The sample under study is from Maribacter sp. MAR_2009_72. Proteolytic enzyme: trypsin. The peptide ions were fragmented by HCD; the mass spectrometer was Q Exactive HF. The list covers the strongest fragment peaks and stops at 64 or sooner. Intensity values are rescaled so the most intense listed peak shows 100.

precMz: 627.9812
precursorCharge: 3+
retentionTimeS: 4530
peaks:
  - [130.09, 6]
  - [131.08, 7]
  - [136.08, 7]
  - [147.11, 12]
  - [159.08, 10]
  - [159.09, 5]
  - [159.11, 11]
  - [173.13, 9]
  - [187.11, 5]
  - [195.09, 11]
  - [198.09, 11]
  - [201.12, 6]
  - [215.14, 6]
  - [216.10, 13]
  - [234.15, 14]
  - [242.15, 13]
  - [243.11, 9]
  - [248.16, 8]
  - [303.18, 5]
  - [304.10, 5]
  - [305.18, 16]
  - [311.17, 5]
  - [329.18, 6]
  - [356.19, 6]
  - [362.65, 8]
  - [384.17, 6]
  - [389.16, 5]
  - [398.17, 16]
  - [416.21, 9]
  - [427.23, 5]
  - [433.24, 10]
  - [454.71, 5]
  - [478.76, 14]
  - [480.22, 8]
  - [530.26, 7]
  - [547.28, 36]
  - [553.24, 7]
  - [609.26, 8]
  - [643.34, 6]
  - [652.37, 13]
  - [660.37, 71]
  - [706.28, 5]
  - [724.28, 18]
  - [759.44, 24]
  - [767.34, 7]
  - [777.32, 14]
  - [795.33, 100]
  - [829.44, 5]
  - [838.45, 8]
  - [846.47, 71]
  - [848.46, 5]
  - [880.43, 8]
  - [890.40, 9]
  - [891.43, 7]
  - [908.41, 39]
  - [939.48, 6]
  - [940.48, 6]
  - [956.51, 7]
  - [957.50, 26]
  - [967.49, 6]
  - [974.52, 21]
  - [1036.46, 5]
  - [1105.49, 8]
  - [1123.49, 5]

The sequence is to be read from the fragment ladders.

From precursor m/z 627.9812 and charge 3+, the neutral mass comes to 1880.922 Da.

Reading the y ions from the C-terminus, with water plus a proton (19.018) as the start:
y1 147.11: +128.09 = K
y2 234.15: +87.04 = S
y3 305.18: +71.03 = A
y4 433.24: +128.06 = Q
y5 547.28: +114.04 = N
y6 660.37: +113.09 = L/I
y7 759.44: +99.07 = V
y8 846.47: +87.03 = S
y9 974.52: +128.05 = Q
The gap from the last y ion to the whole peptide (MH+) is 907.41, which corresponds to a gap that this step does not resolve

b series, N-terminal residue first, counted from a proton (1.007):
b2 195.09: +194.08 = a gap that could be G + H
b? 480.22: +285.13 = a gap that could be E + R, or V + W
b? 609.26: +129.04 = E
b? 795.33: +186.07 = a gap that could be W, or A + D, or E + G
b? 908.41: +113.08 = L/I
b? 1036.46: +128.05 = Q
b? 1123.49: +87.03 = S

Together the steps give [gap 194.08][gap 285.13]E[gap 186.07]LQSVLNQASK, with each open stretch written as its mass. Any L could be I.

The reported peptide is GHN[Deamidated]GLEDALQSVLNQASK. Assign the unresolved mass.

GH weighs 194.080, for the gap of 194.08.
N[Deamidated]GL weighs 285.132, for the gap of 285.13.
DA weighs 186.064, for the gap of 186.07.
The whole peptide comes to 1880.923 Da, against 1880.922 measured.

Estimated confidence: good
Matched peaks: b8 795.33; y6 660.37; y8 846.47; b9 908.41; y5 547.28; y9-NH3 957.50; y7 759.44; y9 974.52; y3 305.18; b8++ 398.17; y9-H2O++ 478.76; b8-H2O 777.32; y2 234.15; int(LQ) 242.15; int(QS) 216.10; y1 147.11; b2 195.09; int(SV-CO) 159.11; int(QS-H2O) 198.09; int(AS) 159.08; y4 433.24; int(NQ) 243.11; y4-NH3 416.21; b9-H2O 890.40; b6 609.26; b5 480.22; b11-H2O 1105.49; b7++ 362.65; y9-H2O 956.51; int(AS-CO) 131.08; y5-NH3 530.26; b11-H2O++ 553.24; int(LNQ) 356.19; int(LQS) 329.18; y1-NH3 130.09; y6-NH3 643.34; b9++ 454.71; b8-H2O++ 389.16; b7-H2O 706.28; int(SV) 187.11; int(LQS-H2O) 311.17; int(LNQA) 427.23; b10 1036.46; b11 1123.49; y8-NH3 829.44